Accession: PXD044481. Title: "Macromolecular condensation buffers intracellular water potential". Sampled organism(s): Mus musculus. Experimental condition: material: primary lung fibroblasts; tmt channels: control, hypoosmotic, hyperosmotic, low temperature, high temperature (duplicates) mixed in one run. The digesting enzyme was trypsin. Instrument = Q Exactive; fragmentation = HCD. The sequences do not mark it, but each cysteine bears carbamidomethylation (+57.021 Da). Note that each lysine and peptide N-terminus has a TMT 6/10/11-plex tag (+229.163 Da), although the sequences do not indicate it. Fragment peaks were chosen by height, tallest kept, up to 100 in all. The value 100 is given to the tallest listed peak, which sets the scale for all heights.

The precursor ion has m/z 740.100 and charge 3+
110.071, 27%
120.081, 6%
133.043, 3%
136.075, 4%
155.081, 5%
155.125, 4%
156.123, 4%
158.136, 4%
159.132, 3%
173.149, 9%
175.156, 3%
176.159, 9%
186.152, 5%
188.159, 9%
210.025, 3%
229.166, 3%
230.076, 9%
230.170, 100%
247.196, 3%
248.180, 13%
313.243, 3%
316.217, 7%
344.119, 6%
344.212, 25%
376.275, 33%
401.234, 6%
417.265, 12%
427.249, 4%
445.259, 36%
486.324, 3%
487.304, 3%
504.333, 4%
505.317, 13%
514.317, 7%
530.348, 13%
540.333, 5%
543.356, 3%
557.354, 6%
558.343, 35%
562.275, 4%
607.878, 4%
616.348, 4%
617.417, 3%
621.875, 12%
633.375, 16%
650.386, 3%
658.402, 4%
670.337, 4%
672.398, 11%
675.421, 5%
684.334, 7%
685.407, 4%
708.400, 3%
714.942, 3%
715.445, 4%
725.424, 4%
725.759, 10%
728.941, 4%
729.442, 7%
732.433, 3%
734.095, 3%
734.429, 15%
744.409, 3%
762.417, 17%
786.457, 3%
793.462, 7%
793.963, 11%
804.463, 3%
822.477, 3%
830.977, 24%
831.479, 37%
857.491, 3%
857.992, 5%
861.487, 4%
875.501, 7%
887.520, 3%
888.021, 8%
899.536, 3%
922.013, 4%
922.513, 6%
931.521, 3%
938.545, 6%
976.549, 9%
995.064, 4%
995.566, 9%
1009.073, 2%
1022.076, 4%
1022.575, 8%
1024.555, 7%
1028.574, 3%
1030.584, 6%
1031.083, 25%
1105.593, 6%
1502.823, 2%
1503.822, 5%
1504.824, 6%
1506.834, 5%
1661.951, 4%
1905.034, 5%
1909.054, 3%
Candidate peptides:
* NTLPTKETIEQEK (99%)
Formula: C89[13C]12H171N20[15N]3O31
Monoisotopic mass: 2217.2825 Da
Explained intensity: 60%
Bond coverage: 10 of 12
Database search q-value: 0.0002
From protein: Thymosin beta-10 (Tmsb10, Q6ZWY8)
Residues: 27-39
Taxon: Mus musculus
Peak labels: cleaved tag = 230.170, y10++ M+1 = 831.479, b2 = 445.259, b3 = 558.343, y1 = 376.275, b1 = 344.212, y10++ = 830.977, y4 = 762.417, y3 = 633.375, parent-NH3+++ = 734.429, a3 = 530.348, y2 = 505.317, b7++ = 621.875, a2 = 417.265, b8++ = 672.398, b10++ M+1 = 793.963, y6 = 976.549, a1 = 316.217, b9++ M+1 = 729.442, y5 = 875.501, b10++ = 793.462, b12++ M+1 = 922.513, y7 = 1105.593, b6++ = 557.354, b11++ M+1 = 857.992, b3-H2O = 540.333, b9++ = 728.941, y3-NH3 = 616.348, PTKE internal = 685.407, b2-H2O = 427.249, b12++ = 922.013, y4-H2O = 744.409, y2-H2O = 487.304, y11++ = 887.520, PTKET internal = 786.457, b11++ = 857.491, PTKETI internal = 899.536, parent-H2O+++ = 734.095